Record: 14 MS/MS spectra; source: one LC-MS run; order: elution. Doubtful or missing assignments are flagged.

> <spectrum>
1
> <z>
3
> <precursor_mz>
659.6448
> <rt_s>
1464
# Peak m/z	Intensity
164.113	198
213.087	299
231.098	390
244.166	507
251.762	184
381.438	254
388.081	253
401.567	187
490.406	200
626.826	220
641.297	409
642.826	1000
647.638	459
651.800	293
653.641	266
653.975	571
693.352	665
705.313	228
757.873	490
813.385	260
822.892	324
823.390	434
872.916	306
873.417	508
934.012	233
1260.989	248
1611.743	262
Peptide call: ETTEETPEAEDKPEKGGK as its M+2 isotope
Certainty: low
Interpreted peaks: 213.087 -> b2-H2O+, 231.098 -> b2+, 642.826 -> y12++, 693.352 -> y13++, 757.873 -> y14++, 813.385 -> y15-H2O++, 872.916 -> y16++, 873.417 -> y16++ isotope

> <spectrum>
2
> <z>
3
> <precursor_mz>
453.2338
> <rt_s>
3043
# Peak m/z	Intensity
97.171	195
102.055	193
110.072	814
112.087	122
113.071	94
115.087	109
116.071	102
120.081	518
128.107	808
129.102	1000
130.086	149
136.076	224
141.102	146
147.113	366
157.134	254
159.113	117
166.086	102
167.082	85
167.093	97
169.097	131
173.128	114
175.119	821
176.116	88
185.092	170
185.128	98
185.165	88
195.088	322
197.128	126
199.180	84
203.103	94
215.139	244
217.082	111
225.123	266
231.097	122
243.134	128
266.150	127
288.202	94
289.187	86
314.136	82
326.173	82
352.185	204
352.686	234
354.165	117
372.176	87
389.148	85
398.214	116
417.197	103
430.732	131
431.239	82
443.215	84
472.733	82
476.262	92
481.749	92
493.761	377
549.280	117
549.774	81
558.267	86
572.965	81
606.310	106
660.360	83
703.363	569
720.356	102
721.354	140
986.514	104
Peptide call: [+42.0106]-LSEPSVPAHHNK
Certainty: fairly high
Monoisotopic mass: 1356.6786 Da
Interpreted peaks: 102.055 -> imm(E), 110.072 -> imm(H), 128.107 -> a1+, 129.102 -> y1-H2O+, 130.086 -> y1-NH3+, 147.113 -> y1+, 215.139 -> a2+, 225.123 -> b2-H2O+, 243.134 -> b2+, 314.136 -> int SEP, 352.185 -> y6++, 354.165 -> b3-H2O+, 372.176 -> b3+, 398.214 -> y3+, 443.215 -> int PAHH, 493.761 -> y9++, 549.774 -> y10-NH3++, 606.310 -> y5+, 703.363 -> y6+, 986.514 -> y9+

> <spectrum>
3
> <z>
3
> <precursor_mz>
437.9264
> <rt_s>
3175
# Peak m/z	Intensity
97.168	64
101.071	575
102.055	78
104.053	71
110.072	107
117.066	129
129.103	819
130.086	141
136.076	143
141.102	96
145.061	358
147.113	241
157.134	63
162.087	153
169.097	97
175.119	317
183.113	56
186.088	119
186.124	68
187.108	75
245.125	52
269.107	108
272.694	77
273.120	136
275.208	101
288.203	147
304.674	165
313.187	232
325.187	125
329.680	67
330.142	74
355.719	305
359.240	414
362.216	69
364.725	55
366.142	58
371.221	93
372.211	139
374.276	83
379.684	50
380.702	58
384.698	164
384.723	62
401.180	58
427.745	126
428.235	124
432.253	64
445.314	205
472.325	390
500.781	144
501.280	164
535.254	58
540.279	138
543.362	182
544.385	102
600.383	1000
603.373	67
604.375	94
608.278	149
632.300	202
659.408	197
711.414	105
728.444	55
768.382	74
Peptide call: [+26.0157]-AAKDQIDVAVKK
Certainty: medium
Interpreted peaks: 101.071 -> imm(Q), 129.103 -> y1-H2O+, 130.086 -> y1-NH3+, 141.102 -> a2+, 147.113 -> y1+, 169.097 -> b2+, 272.694 -> y5++, 275.208 -> y2+, 374.276 -> y3+, 384.698 -> b7++, 432.253 -> prec-NH3+++, 445.314 -> y4+, 540.279 -> b5+, 544.385 -> y5+, 659.408 -> y6+, 768.382 -> b7+

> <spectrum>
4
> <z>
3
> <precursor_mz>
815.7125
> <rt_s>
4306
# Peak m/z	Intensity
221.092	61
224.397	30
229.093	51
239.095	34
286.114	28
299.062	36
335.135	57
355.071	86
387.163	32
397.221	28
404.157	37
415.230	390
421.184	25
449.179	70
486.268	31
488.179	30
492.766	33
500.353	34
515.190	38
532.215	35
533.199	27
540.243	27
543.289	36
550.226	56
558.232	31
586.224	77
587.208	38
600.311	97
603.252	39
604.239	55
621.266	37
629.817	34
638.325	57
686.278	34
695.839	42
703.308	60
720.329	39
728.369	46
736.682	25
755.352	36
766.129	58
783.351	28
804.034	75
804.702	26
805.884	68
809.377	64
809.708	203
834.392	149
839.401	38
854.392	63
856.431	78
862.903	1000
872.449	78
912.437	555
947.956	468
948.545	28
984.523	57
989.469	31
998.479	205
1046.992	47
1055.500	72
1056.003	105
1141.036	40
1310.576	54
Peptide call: YGNNTAVGGGYDQYKQQGGAPGGGK as its M+1 isotope
Certainty: high
Monoisotopic mass: 2443.1153 Da
Interpreted peaks: 221.092 -> b2+, 229.093 -> int NN, 286.114 -> int GNN, 335.135 -> b3+, 387.163 -> int GNNT, 415.230 -> y5+, 421.184 -> a4+, 449.179 -> b4+, 486.268 -> y6+, 492.766 -> y11++, 532.215 -> b5-H2O+, 533.199 -> b5-NH3+, 543.289 -> y7+, 550.226 -> b5+, 600.311 -> y8+, 603.252 -> b6-H2O+, 604.239 -> b6-NH3+, 621.266 -> b6+, 629.817 -> y13-NH3++, 638.325 -> y13++, 695.839 -> y14++, 703.308 -> b7-NH3+, 720.329 -> b7+, 728.369 -> y9+, 805.884 -> y16++, 809.377 -> prec-H2O+++, 809.708 -> prec-NH3+++, 834.392 -> y17++, 839.401 -> y10-NH3+, 854.392 -> y18-NH3++, 856.431 -> y10+, 862.903 -> y18++, 912.437 -> y19++, 947.956 -> y20++, 984.523 -> y11+, 989.469 -> y21-H2O++, 998.479 -> y21++, 1046.992 -> y22-NH3++, 1055.500 -> y22++, 1056.003 -> y22++ isotope, 1141.036 -> y24++

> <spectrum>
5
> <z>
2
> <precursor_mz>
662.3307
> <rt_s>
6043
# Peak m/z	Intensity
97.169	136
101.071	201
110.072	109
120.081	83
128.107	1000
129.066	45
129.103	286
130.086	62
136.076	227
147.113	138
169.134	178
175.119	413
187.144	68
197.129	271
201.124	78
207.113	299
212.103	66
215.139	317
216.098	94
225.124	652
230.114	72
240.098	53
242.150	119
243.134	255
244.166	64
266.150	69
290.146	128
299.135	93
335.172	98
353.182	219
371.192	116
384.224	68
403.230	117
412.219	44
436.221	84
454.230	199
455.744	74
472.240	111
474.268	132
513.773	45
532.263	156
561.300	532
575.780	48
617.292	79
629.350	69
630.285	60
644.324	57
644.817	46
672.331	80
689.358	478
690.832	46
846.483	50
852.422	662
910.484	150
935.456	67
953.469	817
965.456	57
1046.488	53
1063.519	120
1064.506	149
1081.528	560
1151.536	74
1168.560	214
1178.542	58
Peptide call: [+42.0106]-LSQTYQSALDR
Certainty: fairly high
Monoisotopic mass: 1322.6466 Da
Interpreted peaks: 101.071 -> imm(Q), 128.107 -> a1+, 136.076 -> imm(Y), 175.119 -> y1+, 212.103 -> int QT-H2O, 215.139 -> a2+, 216.098 -> int SQ, 225.124 -> b2-H2O+, 230.114 -> int QT, 243.134 -> b2+, 290.146 -> y2+, 353.182 -> b3-H2O+, 371.192 -> b3+, 403.230 -> y3+, 454.230 -> b4-H2O+, 472.240 -> b4+, 474.268 -> y4+, 532.263 -> y9-H2O++, 561.300 -> y5+, 575.780 -> y10-H2O++, 617.292 -> b5-H2O+, 672.331 -> y6-NH3+, 689.358 -> y6+, 852.422 -> y7+, 935.456 -> y8-H2O+, 953.469 -> y8+, 1063.519 -> y9-H2O+, 1064.506 -> y9-NH3+, 1081.528 -> y9+, 1151.536 -> y10-NH3+, 1168.560 -> y10+

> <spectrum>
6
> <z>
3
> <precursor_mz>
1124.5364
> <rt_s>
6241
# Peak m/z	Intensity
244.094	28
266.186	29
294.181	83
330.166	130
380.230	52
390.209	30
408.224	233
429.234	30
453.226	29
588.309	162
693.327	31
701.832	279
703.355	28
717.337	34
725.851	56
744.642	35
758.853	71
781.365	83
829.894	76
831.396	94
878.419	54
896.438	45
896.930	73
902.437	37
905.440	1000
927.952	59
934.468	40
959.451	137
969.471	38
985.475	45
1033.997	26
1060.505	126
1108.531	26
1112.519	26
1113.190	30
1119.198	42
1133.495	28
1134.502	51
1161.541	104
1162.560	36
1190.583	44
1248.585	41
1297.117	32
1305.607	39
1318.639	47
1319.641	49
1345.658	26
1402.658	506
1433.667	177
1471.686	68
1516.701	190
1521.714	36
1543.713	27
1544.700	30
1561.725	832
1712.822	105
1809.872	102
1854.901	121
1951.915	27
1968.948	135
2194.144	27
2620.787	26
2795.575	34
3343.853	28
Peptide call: SELVAYDRQQQDQPPVNPGSTTGAENPTTNR as its M+1 isotope
Certainty: high
Monoisotopic mass: 3369.5822 Da
Interpreted peaks: 244.094 -> int QD, 294.181 -> int PPV, 330.166 -> b3+, 390.209 -> y3+, 408.224 -> int PPVN, 429.234 -> b4+, 588.309 -> y5+, 701.832 -> y14++, 717.337 -> b12++, 758.853 -> y15++, 781.365 -> b13++, 829.894 -> b14++, 831.396 -> y7+, 878.419 -> b15++, 896.438 -> y18-H2O++, 896.930 -> y18-NH3++, 902.437 -> y8+, 905.440 -> y18++, 927.952 -> b16++, 934.468 -> b8+, 959.451 -> y9+, 969.471 -> y19++, 1060.505 -> y10+, 1161.541 -> y11+, 1190.583 -> b10+, 1248.585 -> y12+, 1297.117 -> y24++, 1305.607 -> y13+, 1318.639 -> b11+, 1319.641 -> b11+ isotope, 1402.658 -> y14+, 1433.667 -> b12+, 1471.686 -> y27++, 1516.701 -> y15+, 1543.713 -> b13-H2O+, 1544.700 -> b13-NH3+, 1561.725 -> b13+, 1712.822 -> y17+, 1809.872 -> y18+, 1854.901 -> b16+, 1951.915 -> b17-NH3+, 1968.948 -> b17+

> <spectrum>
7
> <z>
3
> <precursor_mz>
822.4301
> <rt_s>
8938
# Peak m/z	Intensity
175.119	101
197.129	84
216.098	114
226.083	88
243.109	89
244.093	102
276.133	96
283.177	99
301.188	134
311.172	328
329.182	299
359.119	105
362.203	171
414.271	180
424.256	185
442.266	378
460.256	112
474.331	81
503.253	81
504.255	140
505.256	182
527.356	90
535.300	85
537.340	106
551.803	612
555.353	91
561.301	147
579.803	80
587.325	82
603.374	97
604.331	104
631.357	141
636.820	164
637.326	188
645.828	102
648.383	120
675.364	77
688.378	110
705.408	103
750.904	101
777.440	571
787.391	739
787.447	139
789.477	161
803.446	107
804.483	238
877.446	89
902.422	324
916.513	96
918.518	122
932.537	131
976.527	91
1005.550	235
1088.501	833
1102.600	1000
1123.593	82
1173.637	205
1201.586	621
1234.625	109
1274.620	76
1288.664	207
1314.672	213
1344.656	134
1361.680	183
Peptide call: QLGHVLGVQNEDAPSESVELTLK as its M+2 isotope
Certainty: high
Monoisotopic mass: 2462.2653 Da
Interpreted peaks: 359.119 -> int NED, 474.331 -> y4+, 535.300 -> b5+, 551.803 -> y10++, 579.803 -> b11-NH3++, 587.325 -> y11++, 603.374 -> y5+, 631.357 -> b6-NH3+, 636.820 -> b12-H2O++, 637.326 -> b12-H2O++ isotope, 645.828 -> b12++, 648.383 -> b6+, 688.378 -> b7-NH3+, 705.408 -> b7+, 787.447 -> b8-NH3+, 789.477 -> y7+, 804.483 -> b8+, 918.518 -> y8+, 932.537 -> b9+, 1005.550 -> y9+, 1102.600 -> y10+, 1173.637 -> y11+, 1288.664 -> y12+, 1344.656 -> b13-NH3+, 1361.680 -> b13+

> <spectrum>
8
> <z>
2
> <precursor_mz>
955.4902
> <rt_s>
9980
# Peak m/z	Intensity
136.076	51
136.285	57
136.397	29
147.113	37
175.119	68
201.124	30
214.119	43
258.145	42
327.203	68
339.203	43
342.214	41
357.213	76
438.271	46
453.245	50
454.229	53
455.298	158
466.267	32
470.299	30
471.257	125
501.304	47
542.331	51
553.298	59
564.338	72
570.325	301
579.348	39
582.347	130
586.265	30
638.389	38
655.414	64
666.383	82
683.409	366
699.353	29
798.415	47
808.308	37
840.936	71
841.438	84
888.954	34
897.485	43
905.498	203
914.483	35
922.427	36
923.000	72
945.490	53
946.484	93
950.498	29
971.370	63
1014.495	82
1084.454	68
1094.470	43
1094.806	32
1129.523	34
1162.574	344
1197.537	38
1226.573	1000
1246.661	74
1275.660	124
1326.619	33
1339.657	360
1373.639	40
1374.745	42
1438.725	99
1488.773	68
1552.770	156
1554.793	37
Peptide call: DLKNVLPDTDVLYM[+15.9949]TR as its M+1 isotope
Certainty: high
Monoisotopic mass: 1907.9663 Da
Interpreted peaks: 136.076 -> imm(Y), 175.119 -> y1+, 201.124 -> a2+, 214.119 -> int NV, 327.203 -> int NVL, 339.203 -> b3-H2O+, 342.214 -> int KNV, 357.213 -> b3+, 453.245 -> b4-H2O+, 454.229 -> b4-NH3+, 455.298 -> int LKNV, 471.257 -> b4+, 542.331 -> a5+, 553.298 -> b5-NH3+, 570.325 -> b5+, 586.265 -> y4+, 655.414 -> a6+, 666.383 -> b6-NH3+, 683.409 -> b6+, 699.353 -> y5+, 798.415 -> y6+, 840.936 -> y14++, 841.438 -> y14++ isotope, 897.485 -> y15++, 946.484 -> prec-NH3++, 950.498 -> y8-CH4SO+, 1014.495 -> y8+, 1129.523 -> y9+, 1162.574 -> y10-CH4SO+, 1226.573 -> y10+, 1275.660 -> y11-CH4SO+, 1339.657 -> y11+, 1438.725 -> y12+, 1488.773 -> y13-CH4SO+, 1552.770 -> y13+

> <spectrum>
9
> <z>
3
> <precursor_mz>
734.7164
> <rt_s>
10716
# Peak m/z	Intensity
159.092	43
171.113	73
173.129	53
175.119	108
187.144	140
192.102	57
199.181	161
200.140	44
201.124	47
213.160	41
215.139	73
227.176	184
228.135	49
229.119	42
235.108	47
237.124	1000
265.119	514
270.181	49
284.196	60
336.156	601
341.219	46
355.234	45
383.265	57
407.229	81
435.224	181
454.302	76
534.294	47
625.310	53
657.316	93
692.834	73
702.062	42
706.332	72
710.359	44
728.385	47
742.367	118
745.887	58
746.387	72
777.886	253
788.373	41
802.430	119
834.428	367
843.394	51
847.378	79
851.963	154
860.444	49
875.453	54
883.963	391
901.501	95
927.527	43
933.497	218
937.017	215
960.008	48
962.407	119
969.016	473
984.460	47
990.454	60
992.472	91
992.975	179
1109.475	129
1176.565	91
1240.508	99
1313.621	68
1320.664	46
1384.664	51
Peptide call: TYAVVLAVAHSVFHHM[+15.9949]GAFK as its M+1 isotope
Certainty: high
Monoisotopic mass: 2200.1252 Da
Interpreted peaks: 171.113 -> int AV, 213.160 -> int VL, 235.108 -> int YA, 237.124 -> a2+, 265.119 -> b2+, 270.181 -> int AVV, 284.196 -> int VLA, 336.156 -> b3+, 355.234 -> int LAVA, 383.265 -> int AVVL, 407.229 -> a4+, 435.224 -> b4+, 534.294 -> b5+, 657.316 -> y11++, 692.834 -> y12++, 706.332 -> y6+, 728.385 -> prec-H2O+++, 742.367 -> y13++, 745.887 -> y14-CH4SO++, 746.387 -> y14-CH4SO++ isotope, 777.886 -> y14++, 802.430 -> y15-CH4SO++, 834.428 -> y15++, 843.394 -> y7+, 851.963 -> y16-CH4SO++, 875.453 -> y16-NH3++, 883.963 -> y16++, 901.501 -> y17-CH4SO++, 933.497 -> y17++, 937.017 -> y18-CH4SO++, 960.008 -> y18-H2O++, 969.016 -> y18++, 990.454 -> y8+, 1176.565 -> y10+, 1313.621 -> y11+, 1320.664 -> y12-CH4SO+, 1384.664 -> y12+

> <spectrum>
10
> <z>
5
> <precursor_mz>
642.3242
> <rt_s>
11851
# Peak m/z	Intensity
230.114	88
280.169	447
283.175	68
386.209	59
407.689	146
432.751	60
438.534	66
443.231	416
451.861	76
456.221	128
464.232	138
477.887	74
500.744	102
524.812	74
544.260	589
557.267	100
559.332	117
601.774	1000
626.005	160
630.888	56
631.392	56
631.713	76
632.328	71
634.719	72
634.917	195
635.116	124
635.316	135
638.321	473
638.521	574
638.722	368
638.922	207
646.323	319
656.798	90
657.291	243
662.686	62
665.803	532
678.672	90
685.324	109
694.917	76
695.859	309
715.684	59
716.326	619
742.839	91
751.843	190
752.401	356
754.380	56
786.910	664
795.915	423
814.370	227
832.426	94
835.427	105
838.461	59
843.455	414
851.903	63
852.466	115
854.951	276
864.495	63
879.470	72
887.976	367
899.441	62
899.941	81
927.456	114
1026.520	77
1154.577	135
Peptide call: RPSDTQELVQHVLSLATQDSDNPDLRDR as its M+2 isotope
Certainty: high
Monoisotopic mass: 3204.5759 Da
Interpreted peaks: 230.114 -> int TQ, 280.169 -> y4++, 386.209 -> y6++, 407.689 -> b7++, 443.231 -> y7++, 456.221 -> b4+, 464.232 -> b8++, 477.887 -> y12+++, 500.744 -> y8++, 544.260 -> y9++, 557.267 -> b5+, 559.332 -> y4+, 601.774 -> y10++, 626.005 -> b17+++, 638.321 -> prec-H2O^5, 638.521 -> prec-NH3^5, 638.722 -> prec-NH3^5 isotope, 638.922 -> prec-NH3^5 2nd isotope, 646.323 -> b11++, 656.798 -> y11-H2O++, 657.291 -> y11-NH3++, 665.803 -> y11++, 685.324 -> b6+, 695.859 -> b12++, 716.326 -> y12++, 742.839 -> y13-H2O++, 751.843 -> y13++, 752.401 -> b13++, 754.380 -> y6-NH3+, 786.910 -> b14-H2O++, 795.915 -> b14++, 814.370 -> b7+, 843.455 -> b15-H2O++, 851.903 -> y15++, 852.466 -> b15++, 879.470 -> b16-NH3++, 887.976 -> b16++, 899.441 -> y16-H2O++, 899.941 -> y16-H2O++ isotope, 927.456 -> b8+, 1026.520 -> b9+, 1154.577 -> b10+

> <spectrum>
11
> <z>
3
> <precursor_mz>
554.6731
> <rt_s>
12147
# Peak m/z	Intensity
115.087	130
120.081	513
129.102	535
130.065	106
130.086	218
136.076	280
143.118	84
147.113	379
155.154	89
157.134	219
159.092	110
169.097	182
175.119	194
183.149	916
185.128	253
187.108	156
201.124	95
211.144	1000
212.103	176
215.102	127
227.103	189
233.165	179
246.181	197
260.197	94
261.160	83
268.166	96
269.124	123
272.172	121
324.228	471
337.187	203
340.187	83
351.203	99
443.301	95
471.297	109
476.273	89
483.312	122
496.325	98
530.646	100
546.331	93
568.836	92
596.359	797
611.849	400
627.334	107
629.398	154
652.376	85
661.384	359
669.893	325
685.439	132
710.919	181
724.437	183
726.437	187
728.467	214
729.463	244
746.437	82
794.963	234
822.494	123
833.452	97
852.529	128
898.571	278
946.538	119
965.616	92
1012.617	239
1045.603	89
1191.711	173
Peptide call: [+26.0157]-LALFPEIKLDHIVK
Certainty: fairly high
Monoisotopic mass: 1660.9916 Da
Interpreted peaks: 120.081 -> imm(F), 129.102 -> y1-H2O+, 130.086 -> y1-NH3+, 147.113 -> y1+, 157.134 -> int AL-CO, 183.149 -> a2+, 185.128 -> int AL, 211.144 -> b2+, 227.103 -> int PE, 233.165 -> int LF-CO, 246.181 -> y2+, 261.160 -> int LF, 324.228 -> b3+, 340.187 -> int PEI, 443.301 -> a4+, 471.297 -> b4+, 483.312 -> y8++, 496.325 -> y4+, 596.359 -> y10++, 652.376 -> b11++, 661.384 -> y11-NH3++, 669.893 -> y11++, 724.437 -> y6+, 726.437 -> y12++, 852.529 -> y7+, 965.616 -> y8+, 1191.711 -> y10+

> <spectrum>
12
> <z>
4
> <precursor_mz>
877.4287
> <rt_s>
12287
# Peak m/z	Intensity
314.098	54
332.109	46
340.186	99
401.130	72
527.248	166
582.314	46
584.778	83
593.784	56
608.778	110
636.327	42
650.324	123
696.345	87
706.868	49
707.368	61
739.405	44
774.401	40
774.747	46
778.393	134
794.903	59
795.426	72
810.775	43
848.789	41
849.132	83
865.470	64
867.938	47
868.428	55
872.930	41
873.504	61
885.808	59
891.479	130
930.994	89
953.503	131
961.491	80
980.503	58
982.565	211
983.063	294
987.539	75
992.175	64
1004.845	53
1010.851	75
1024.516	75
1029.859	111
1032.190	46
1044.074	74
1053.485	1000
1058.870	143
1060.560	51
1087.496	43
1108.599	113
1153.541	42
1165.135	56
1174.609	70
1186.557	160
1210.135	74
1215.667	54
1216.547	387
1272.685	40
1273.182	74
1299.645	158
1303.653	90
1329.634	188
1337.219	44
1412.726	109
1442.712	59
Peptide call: DDTSGGDGEQNTLEILMYKELQARPQDVNIR as its M+1 isotope
Certainty: fairly high
Monoisotopic mass: 3504.6791 Da
Interpreted peaks: 314.098 -> b3-H2O+, 332.109 -> b3+, 401.130 -> b4-H2O+, 739.405 -> y18+++, 810.775 -> y20+++, 848.789 -> y21+++, 865.470 -> y14++, 872.930 -> prec-NH3++++, 891.479 -> y22+++, 930.994 -> y15++, 953.503 -> y24+++, 987.539 -> y16++, 1010.851 -> y26+++, 1029.859 -> y27+++, 1044.074 -> y17++, 1058.870 -> y28+++, 1108.599 -> y18++, 1165.135 -> y19++, 1215.667 -> y20++, 1272.685 -> y21++, 1273.182 -> y21++ isotope

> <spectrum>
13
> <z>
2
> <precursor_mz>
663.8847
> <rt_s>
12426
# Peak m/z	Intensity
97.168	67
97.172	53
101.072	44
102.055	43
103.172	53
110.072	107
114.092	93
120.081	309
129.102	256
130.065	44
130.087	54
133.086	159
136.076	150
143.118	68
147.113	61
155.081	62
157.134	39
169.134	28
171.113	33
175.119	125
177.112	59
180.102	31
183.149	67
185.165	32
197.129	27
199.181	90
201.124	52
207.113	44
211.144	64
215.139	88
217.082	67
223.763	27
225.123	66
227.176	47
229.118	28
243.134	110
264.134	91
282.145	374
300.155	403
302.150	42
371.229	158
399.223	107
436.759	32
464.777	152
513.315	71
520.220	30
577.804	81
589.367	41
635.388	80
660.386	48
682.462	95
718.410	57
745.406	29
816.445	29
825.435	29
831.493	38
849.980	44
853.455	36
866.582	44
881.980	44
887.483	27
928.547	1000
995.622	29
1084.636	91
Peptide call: [+42.0106]-VTGVPLESLLTR
Certainty: fairly high
Monoisotopic mass: 1325.7555 Da
Interpreted peaks: 102.055 -> imm(E), 114.092 -> a1+, 169.134 -> int VP-CO, 175.119 -> y1+, 183.149 -> int PL-CO, 197.129 -> int VP, 199.181 -> int LL-CO, 201.124 -> int SL, 211.144 -> int PL, 215.139 -> a2+, 217.082 -> int ES, 225.123 -> b2-H2O+, 227.176 -> int LL, 243.134 -> b2+, 282.145 -> b3-H2O+, 300.155 -> b3+, 371.229 -> a4+, 399.223 -> b4+, 464.777 -> y8++, 589.367 -> y5+, 718.410 -> y6+, 825.435 -> b8+, 831.493 -> y7+, 928.547 -> y8+, 1084.636 -> y10+

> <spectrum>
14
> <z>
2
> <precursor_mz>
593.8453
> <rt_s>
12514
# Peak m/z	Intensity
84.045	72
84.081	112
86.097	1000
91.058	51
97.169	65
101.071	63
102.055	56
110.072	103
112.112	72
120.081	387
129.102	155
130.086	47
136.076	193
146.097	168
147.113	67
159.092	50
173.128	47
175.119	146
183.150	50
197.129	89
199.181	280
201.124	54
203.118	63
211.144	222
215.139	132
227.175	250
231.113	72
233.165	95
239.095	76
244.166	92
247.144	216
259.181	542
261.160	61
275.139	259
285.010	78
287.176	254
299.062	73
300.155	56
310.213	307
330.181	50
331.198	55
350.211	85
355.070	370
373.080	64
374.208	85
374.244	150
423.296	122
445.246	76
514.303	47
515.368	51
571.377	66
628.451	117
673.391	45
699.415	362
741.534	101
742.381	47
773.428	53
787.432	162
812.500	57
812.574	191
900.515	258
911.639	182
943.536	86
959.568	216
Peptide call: [+26.0157]-LFLNLQTSPK
Certainty: medium
Interpreted peaks: 84.045 -> imm(Q-NH3), 84.081 -> imm(K-NH3), 86.097 -> imm(L/I), 101.071 -> imm(Q), 112.112 -> a1+, 120.081 -> imm(F), 129.102 -> y1-H2O+, 130.086 -> y1-NH3+, 147.113 -> y1+, 244.166 -> y2+, 259.181 -> a2+, 287.176 -> b2+, 331.198 -> y3+, 514.303 -> b4+, 673.391 -> y6+, 787.432 -> y7+, 900.515 -> y8+

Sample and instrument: This one is from Drosophila melanogaster. Conditions of this sample: strain: S2R+; material: cells; genotype: control knockdown (lacZ dsRNA). Digestion: trypsin. Spectra were recorded on Q Exactive Plus using HCD fragmentation.